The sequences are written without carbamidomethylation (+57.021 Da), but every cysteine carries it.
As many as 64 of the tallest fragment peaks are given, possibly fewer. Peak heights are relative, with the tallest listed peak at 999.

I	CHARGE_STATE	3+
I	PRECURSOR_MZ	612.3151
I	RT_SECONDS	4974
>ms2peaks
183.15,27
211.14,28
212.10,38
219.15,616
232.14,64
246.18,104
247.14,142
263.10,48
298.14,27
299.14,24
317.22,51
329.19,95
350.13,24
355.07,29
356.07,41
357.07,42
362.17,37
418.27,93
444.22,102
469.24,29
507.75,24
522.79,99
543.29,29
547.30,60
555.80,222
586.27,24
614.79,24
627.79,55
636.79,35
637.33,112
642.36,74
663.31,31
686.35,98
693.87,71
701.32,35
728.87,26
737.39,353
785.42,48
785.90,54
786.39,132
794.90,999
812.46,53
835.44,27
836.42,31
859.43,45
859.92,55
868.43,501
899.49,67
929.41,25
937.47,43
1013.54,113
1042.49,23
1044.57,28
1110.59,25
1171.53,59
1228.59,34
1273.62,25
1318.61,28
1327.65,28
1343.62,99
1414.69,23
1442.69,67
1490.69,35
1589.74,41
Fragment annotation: {"a2": 219.15, "y2": 246.18, "b2": 247.14, "internal FD": 263.10, "y3": 317.22, "internal FDS": 350.13, "b3": 362.17, "y4": 418.27, "y9++": 522.79, "y11++": 637.33, "y12++": 693.87, "y13-NH3++": 728.87, "y13++": 737.39, "y14-H2O++": 785.90, "y14-NH3++": 786.39, "y14++": 794.90, "y15-H2O++": 859.43, "y15-NH3++": 859.92, "y15++": 868.43, "y9": 1044.57, "b14": 1589.74}
ID: VFDSLNDNRNIETAVK (99%)
Modified residues: none; Elemental formula: C78H127N23O28; Mass error: +0.8 ppm; Bonds covered: 9 of 15; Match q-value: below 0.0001; Source protein: Pyruvate carboxylase c-terminal domain (pycA, O67484); Protein's organism: Aquifex aeolicus; Residues the ladder does not order: N6-D7, N8-E12, V15-K16
Likely co-fragmented peptide: GGITQHIGASQVELPDGR (3+), giving y2 232.14, y4 444.22, y6 686.35, y7 785.42, b9 835.44

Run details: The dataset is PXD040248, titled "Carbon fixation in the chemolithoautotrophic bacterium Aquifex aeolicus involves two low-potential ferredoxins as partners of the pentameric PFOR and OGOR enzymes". Organism(s): Aquifex aeolicus. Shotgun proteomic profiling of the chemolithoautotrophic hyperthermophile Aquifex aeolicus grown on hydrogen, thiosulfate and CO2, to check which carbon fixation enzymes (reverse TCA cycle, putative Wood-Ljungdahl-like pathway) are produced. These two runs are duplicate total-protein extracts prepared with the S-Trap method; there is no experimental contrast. The protease used was trypsin. For these measurements the instrument was Q Exactive and fragmentation was done by HCD.